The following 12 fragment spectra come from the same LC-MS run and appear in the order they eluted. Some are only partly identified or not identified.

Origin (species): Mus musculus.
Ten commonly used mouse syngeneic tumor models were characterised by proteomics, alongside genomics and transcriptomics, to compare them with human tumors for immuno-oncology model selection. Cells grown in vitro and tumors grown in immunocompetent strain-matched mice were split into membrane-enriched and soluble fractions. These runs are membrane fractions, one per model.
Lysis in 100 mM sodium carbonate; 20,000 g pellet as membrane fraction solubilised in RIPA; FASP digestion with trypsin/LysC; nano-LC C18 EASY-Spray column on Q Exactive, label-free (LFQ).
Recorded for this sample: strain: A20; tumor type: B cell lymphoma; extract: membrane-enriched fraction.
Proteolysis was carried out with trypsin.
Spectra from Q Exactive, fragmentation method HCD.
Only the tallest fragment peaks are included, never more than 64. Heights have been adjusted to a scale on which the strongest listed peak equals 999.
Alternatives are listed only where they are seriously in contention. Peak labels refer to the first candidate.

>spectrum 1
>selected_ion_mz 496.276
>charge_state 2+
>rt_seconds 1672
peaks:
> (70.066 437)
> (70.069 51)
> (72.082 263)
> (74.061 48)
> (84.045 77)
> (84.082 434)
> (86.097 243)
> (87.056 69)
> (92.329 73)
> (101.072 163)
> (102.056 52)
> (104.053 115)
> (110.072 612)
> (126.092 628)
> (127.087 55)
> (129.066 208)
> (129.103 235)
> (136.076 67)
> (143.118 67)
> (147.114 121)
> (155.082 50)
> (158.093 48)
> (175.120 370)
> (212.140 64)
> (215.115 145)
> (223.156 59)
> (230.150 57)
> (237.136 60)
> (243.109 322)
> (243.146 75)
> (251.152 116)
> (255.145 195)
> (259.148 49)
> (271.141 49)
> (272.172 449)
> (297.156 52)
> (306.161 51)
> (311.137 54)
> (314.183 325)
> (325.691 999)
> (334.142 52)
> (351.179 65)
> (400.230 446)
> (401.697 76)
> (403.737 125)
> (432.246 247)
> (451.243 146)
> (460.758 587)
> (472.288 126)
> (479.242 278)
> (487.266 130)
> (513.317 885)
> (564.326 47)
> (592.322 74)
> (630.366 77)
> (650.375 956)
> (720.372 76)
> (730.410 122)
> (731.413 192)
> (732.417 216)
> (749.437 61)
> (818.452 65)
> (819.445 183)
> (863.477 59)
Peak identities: 70.066 P immonium, 72.082 V immonium, 84.045 Q-NH3 immonium, 86.097 L/I immonium, 101.072 a_2, 110.072 H immonium, 129.066 b_2, 158.093 a_3, 175.120 y_1, 215.115 a_4, 223.156 int HI-CO, 237.136 int VH, 243.109 b_4, 251.152 int HI, 255.145 y_2-NH3, 271.141 int GGGV, 272.172 y_2, 325.691 y_5 2+, 351.179 int GGVH, 400.230 y_3, 403.737 y_7 2+, 432.246 y_8 2+, 451.243 a_6, 460.758 y_9 2+, 479.242 b_6, 487.266 precursor-H2O 2+, 513.317 y_4, 564.326 a_7, 592.322 b_7, 650.375 y_5, 720.372 b_8, 732.417 y_6-NH3, 749.437 y_6, 863.477 y_8
Possible identities:
1) AGGGVHIQPR, probability 99%
Calculated mass: 990.5359 Da
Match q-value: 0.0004
Order taken from the database: none

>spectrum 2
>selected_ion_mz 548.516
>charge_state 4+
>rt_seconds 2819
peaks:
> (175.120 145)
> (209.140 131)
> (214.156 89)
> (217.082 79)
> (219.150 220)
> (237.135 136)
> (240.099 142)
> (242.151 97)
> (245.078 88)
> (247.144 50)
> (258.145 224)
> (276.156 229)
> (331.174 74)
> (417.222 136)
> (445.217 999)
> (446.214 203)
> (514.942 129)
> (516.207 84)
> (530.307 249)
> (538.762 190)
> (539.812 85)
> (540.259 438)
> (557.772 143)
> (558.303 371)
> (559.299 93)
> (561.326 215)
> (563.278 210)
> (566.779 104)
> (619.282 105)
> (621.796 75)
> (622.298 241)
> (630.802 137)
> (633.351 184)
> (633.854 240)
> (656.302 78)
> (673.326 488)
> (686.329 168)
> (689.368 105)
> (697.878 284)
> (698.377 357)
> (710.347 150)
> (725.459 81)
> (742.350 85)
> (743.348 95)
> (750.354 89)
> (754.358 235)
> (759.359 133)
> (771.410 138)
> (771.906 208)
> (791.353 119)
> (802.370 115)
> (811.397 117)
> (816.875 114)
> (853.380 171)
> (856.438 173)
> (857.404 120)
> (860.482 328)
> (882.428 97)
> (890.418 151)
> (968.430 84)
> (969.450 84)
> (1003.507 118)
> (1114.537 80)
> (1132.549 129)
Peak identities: 258.145 y_2-H2O, 276.156 y_2, 331.174 b_3, 417.222 a_4, 445.217 b_4, 516.207 int ERDD, 530.307 a_5, 557.772 y_9-H2O 2+, 558.303 b_5, 566.779 y_9 2+, 621.796 y_10-H2O 2+, 622.298 y_10-NH3 2+, 630.802 y_10 2+, 656.302 b_6-NH3, 673.326 b_6, 686.329 y_11-NH3 2+, 750.354 y_12-H2O 2+, 759.359 y_12 2+, 791.353 y_6, 802.370 b_7, 816.875 y_13 2+, 890.418 y_7, 1003.507 y_8, 1114.537 y_9-H2O, 1132.549 y_9
Possible identities:
1) RSSNLDEQQELVERDDEK selected as M+1, probability 99%
Calculated mass: 2189.0196 Da
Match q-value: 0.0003
Order taken from the database: R1-S3, E13-D16, E17-K18

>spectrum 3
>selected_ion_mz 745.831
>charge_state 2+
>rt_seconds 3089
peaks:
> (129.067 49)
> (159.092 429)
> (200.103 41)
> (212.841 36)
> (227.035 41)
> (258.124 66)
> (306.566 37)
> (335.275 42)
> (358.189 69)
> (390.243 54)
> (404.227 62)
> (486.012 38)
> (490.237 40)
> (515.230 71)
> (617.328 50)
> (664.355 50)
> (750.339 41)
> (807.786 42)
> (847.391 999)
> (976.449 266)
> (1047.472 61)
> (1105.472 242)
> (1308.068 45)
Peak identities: 129.067 b_2, 159.092 W immonium, 200.103 b_3, 258.124 int AW, 404.227 y_4, 515.230 b_5, 750.339 y_8, 847.391 y_9, 976.449 y_10, 1105.472 y_11
Possible identities:
1) GAAWEEPSSGN[Deamidated]GTAR, probability 95%
Calculated mass: 1489.6433 Da
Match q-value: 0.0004
Order taken from the database: G1-A2, S8-N11, G12-R15

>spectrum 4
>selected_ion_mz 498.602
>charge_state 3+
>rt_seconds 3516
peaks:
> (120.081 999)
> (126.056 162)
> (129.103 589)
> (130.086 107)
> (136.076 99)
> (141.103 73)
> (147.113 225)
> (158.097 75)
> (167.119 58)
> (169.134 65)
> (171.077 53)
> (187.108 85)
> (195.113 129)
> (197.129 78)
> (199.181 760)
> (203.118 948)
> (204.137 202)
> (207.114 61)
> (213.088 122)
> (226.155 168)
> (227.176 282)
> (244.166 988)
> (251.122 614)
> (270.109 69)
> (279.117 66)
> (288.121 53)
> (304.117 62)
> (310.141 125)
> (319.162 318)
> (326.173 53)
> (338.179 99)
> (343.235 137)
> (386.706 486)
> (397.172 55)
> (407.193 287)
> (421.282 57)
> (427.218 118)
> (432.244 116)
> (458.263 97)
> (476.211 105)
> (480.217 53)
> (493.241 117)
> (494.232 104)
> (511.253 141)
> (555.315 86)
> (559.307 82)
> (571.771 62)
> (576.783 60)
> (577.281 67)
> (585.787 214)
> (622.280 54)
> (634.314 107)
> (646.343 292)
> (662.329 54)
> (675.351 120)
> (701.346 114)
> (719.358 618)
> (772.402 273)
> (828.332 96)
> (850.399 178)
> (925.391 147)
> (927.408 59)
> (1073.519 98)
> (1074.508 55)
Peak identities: 129.103 y_1-H2O, 130.086 y_1-NH3, 147.113 y_1, 199.181 a_2, 226.155 y_2-H2O, 227.176 b_2, 244.166 y_2, 304.117 int STD, 310.141 int PPD, 343.235 y_3, 397.172 int PPDS, 407.193 int PPPD, 421.282 b_4, 458.263 y_4, 480.217 y_9-NH3 2+, 559.307 y_5, 576.783 y_11-H2O 2+, 577.281 y_11-H2O 2+ iso1, 585.787 y_11 2+, 634.314 y_12 2+, 646.343 y_6, 1073.519 y_10
Possible identities:
1) ILPPPDSQSTDVPK, probability 75%

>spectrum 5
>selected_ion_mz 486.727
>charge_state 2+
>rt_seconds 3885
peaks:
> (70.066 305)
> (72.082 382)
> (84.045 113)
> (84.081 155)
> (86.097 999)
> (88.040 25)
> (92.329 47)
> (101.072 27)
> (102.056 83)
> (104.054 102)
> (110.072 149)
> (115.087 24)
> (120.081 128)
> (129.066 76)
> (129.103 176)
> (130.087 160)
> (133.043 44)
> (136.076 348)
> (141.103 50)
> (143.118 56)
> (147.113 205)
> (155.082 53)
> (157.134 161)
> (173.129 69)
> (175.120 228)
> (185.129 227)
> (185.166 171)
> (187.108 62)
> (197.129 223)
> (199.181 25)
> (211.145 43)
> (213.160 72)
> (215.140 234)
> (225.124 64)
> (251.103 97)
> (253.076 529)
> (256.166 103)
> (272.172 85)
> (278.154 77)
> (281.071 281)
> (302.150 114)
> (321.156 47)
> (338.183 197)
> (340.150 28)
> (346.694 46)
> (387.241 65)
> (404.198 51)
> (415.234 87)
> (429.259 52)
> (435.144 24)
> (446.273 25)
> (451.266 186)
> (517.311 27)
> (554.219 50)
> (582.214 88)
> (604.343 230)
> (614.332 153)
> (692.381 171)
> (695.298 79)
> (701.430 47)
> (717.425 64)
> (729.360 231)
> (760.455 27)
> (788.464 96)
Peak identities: 70.066 P immonium, 84.081 K-NH3 immonium, 86.097 L/I immonium, 104.054 M immonium, 110.072 H immonium, 120.081 F immonium, 129.103 y_1-H2O, 130.087 y_1-NH3, 147.113 y_1, 155.082 int PG, 253.076 a_2, 278.154 y_2, 281.071 b_2, 302.150 int PGF, 338.183 y_6-NH3 2+, 346.694 y_6 2+, 415.234 int PGFI, 435.144 b_4, 554.219 a_5, 582.214 b_5, 692.381 y_6, 695.298 b_6
Possible identities:
1) C[Pyro-carbamidomethyl]HPGFIMK, probability 60%

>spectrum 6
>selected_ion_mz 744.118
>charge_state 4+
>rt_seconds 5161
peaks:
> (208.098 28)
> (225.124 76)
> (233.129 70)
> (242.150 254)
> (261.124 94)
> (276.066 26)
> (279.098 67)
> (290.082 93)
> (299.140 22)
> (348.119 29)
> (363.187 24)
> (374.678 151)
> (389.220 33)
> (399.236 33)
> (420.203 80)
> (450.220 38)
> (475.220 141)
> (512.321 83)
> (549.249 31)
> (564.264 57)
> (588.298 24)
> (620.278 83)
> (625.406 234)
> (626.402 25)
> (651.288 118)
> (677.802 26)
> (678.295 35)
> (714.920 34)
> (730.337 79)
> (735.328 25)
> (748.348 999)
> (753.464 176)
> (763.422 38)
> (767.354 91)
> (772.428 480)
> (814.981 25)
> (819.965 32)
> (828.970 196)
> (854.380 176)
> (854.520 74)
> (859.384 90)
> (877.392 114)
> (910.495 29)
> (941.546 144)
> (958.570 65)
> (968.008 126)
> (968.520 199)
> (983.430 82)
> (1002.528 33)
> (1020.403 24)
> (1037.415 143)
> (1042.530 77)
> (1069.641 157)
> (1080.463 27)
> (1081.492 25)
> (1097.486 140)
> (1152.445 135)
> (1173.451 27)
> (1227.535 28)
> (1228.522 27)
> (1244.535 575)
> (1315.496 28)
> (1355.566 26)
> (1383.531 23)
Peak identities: 233.129 int PY-CO, 242.150 int IQ, 261.124 int PY, 276.066 int DC[Carbamidomethyl], 279.098 int YD, 290.082 int C[Carbamidomethyl]E, 363.187 y_3, 374.678 y_7 2+, 389.220 int KPY, 399.236 b_3, 450.220 y_4, 475.220 int PYVD, 512.321 b_4, 564.264 y_5, 625.406 b_5, 651.288 y_6, 714.920 b_12 2+, 730.337 y_7-H2O, 748.348 y_7, 753.464 b_6, 763.422 b_13-H2O 2+, 772.428 b_13 2+, 819.965 b_14-H2O 2+, 828.970 b_14 2+, 854.520 b_7, 859.384 y_8-H2O, 877.392 y_8, 910.495 b_15 2+, 941.546 b_8, 968.008 b_16 2+, 1020.403 y_9-NH3, 1037.415 y_9, 1069.641 b_9, 1152.445 y_10, 1315.496 y_11
Possible identities:
1) RLELIQTSKPYVDIYDC[Carbamidomethyl]EPSNSSEK selected as M+2, probability 99%
Calculated mass: 2970.4281 Da
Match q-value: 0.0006
Order taken from the database: R1-E3, P10-V12, S23-K25

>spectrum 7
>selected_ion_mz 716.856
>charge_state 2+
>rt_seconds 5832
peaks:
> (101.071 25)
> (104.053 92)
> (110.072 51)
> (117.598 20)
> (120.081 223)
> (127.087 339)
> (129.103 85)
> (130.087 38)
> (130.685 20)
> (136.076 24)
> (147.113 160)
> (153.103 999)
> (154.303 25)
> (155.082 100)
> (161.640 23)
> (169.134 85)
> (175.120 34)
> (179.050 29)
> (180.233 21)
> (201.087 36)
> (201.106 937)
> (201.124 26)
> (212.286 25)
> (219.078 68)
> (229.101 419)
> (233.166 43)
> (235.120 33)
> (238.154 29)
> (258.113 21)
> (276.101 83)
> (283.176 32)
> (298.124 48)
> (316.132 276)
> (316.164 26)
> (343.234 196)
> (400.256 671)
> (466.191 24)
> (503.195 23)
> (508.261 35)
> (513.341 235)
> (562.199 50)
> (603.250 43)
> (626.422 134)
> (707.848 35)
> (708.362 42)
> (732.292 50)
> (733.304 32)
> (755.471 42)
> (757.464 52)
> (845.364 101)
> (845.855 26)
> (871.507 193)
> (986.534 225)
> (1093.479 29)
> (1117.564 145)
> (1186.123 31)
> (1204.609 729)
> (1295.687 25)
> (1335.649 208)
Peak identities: 104.053 M immonium, 127.087 int GP-CO, 129.103 y_1-H2O, 130.087 y_1-NH3, 147.113 y_1, 155.082 int GP, 201.106 a_2, 219.078 int MS, 229.101 b_2, 298.124 b_3-H2O, 316.132 b_3, 343.234 y_3, 400.256 y_4, 513.341 y_5, 562.199 b_5, 626.422 y_6, 707.848 precursor-H2O 2+, 757.464 y_7, 871.507 y_8, 986.534 y_9, 1204.609 y_11, 1335.649 y_12
Possible identities:
1) PMSMDNMLLGPVK, probability 99%
Calculated mass: 1431.6924 Da
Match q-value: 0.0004
Order taken from the database: P11-V12

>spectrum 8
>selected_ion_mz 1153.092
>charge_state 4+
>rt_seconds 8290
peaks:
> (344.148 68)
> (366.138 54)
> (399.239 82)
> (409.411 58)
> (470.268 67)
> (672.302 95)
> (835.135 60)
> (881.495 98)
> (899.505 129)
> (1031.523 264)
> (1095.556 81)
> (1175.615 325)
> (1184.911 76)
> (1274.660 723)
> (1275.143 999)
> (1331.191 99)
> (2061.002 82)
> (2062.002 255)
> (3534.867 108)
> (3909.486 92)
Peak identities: 344.148 int DVE, 399.239 b_3, 672.302 int PC[Carbamidomethyl]SIVD, 881.495 b_8-H2O, 899.505 b_8, 1175.615 y_10, 1274.660 y_22 2+, 1331.191 y_23 2+, 2061.002 y_18, 2062.002 y_18 iso1
Possible identities:
1) VLWLTASQPC[Carbamidomethyl]SIVDVEFLPVYQPSLEESKDPTLYANNVQR selected as M+3, probability 35%
2) VLWLTASQPC[Carbamidomethyl]SIVDVEFLPVYQPSLEESKDPTLYANN[Deamidated]VQR selected as M+2, probability 10%
3) VLWLTASQPC[Carbamidomethyl]SIVDVEFLPVYQPSLEESKDPTLYAN[Deamidated]NVQR selected as M+2, probability 10%
The extra dalton could be deamidation or an isotope peak.

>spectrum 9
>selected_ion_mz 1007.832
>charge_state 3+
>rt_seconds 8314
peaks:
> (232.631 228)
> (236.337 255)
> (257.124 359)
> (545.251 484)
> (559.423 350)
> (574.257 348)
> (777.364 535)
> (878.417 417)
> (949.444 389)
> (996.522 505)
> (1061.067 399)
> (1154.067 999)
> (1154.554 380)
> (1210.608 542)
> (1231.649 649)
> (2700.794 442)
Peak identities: no ion series assigned
Possible identities: none found

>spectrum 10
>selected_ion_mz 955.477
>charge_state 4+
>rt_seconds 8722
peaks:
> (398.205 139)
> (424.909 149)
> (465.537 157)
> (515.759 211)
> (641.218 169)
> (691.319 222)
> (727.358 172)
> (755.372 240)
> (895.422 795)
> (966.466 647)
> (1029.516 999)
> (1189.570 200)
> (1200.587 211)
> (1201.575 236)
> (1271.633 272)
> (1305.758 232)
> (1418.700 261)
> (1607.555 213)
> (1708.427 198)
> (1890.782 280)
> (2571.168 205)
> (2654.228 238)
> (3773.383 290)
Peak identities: 691.319 y_5, 1029.516 y_8, 1200.587 y_10, 1201.575 b_11, 1271.633 y_11, 1418.700 y_12
Possible identities:
1) SMLQSLSQNPDLAAQMMLNNPLFAGNPQLQEQMR selected as M+3, probability 50%

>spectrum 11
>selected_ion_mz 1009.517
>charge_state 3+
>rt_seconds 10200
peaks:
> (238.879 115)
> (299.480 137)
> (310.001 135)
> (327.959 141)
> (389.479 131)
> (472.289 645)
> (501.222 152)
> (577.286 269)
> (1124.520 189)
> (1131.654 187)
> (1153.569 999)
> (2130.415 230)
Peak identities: 472.289 y_4, 577.286 y_10 2+, 1153.569 y_10
Possible identities:
1) NDLLSGIDEFLDQVTVLPPGEWDPSIR selected as M+1, probability 60%

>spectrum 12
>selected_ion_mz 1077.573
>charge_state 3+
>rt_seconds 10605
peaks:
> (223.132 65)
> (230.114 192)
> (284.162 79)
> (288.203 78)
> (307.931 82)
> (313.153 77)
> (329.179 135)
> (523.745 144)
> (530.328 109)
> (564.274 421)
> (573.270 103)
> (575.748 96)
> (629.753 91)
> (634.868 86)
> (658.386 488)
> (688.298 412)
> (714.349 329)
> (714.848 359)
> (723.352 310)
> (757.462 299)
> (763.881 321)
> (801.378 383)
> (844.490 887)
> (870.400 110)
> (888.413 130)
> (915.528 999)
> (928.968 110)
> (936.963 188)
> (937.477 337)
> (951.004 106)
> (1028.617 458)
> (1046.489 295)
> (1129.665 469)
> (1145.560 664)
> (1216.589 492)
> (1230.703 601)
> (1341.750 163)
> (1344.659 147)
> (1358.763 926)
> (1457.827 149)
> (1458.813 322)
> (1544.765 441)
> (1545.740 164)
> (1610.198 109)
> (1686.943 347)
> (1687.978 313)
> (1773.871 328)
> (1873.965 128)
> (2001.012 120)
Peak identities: 230.114 int QT, 288.203 y_2, 313.153 b_4-CH4SO, 530.328 y_4, 658.386 y_5, 688.298 b_7, 757.462 y_6, 801.378 b_8, 844.490 y_7, 870.400 b_9-H2O, 888.413 b_9, 915.528 y_8, 1028.617 y_9, 1046.489 b_11, 1129.665 y_10, 1145.560 b_12, 1216.589 b_13, 1230.703 y_11, 1341.750 y_12-NH3, 1344.659 b_14, 1358.763 y_12, 1457.827 y_13, 1544.765 b_16, 1686.943 y_15, 1773.871 b_18, 2001.012 b_20
Possible identities:
1) M[Oxidation]AASLSE[Dehydrated]LSGTVAQTVTQVQTTLASVQELLR, probability 30%
2) M[Oxidation]AAS[Dehydrated]LSELSGTVAQTVTQVQTTLASVQELLR, probability 25%
3) M[Oxidation]AASLS[Dehydrated]ELSGTVAQTVTQVQTTLASVQELLR, probability 25%
Positional isomers that this scan does not fully resolve.